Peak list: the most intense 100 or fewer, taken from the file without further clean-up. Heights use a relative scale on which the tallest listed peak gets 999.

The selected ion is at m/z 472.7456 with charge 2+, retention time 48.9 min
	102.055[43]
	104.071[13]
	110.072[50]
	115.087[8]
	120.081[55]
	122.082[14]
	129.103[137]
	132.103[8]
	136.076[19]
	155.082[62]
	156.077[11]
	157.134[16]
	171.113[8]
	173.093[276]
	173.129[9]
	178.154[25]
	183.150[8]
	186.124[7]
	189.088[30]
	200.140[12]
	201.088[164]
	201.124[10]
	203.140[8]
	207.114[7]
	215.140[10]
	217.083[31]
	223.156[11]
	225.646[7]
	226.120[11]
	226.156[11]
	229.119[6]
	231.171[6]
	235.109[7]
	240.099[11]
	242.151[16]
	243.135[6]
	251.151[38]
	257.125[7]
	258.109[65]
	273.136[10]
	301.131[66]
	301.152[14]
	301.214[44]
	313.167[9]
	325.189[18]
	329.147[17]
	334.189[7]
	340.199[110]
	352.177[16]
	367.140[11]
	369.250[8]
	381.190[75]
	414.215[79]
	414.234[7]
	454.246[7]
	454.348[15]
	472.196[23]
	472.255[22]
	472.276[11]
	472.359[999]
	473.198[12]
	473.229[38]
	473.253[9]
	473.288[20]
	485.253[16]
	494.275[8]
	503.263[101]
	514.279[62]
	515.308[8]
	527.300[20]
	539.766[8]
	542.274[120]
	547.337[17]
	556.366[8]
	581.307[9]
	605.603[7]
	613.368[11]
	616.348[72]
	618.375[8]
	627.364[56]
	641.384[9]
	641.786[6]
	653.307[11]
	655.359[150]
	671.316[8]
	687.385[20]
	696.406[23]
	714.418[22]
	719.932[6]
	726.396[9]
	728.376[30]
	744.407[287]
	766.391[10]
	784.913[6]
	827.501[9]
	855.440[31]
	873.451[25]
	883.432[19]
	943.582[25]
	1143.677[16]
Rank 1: AEGAIYHLA (confidence 0.99)
Molecular formula: C43H65N11O13; Theoretical neutral mass: 943.4763 Da; Precursor mass error: +0.3 ppm; Backbone bonds with an ion: 8 of 8; Protein's organism: Homo sapiens; Neutral mass: 943.477 Da; Order not fixed by the main ion series: none
Marked peaks: y2 (203.140), y3 (340.199), y4 (503.263), y5 (616.348), y6 (687.385), y7 (744.407), y8 (873.451), b2 (201.088), b3 (258.109), b4 (329.147), b8 (855.440), y4-H2O (485.253), b3-H2O (240.099), a2 (173.093), a4 (301.152), int(HL-CO) (223.156), int(GAI) (242.151), int(HL) (251.151), int(YH-CO) (273.136), int(YH) (301.131), int(IYH) (414.215), int(IYHL) (527.300), E immonium (102.055), H immonium (110.072), Y immonium (136.076)

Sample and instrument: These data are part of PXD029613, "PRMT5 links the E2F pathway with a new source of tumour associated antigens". Biological source: Homo sapiens. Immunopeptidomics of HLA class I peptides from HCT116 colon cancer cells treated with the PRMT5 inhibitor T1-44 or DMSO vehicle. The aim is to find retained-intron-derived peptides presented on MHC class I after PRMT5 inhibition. HLA class I complexes immunoprecipitated with W6/32 antibody, eluted with acetic acid, peptides separated on ProSwift RP-1S into two pooled fractions (even/odd), label-free, Orbitrap Fusion Lumos. Sample conditions: strain: HCT116; material: colon cancer cells. There was no protease digestion in this experiment. Instrument of acquisition: Orbitrap Fusion Lumos.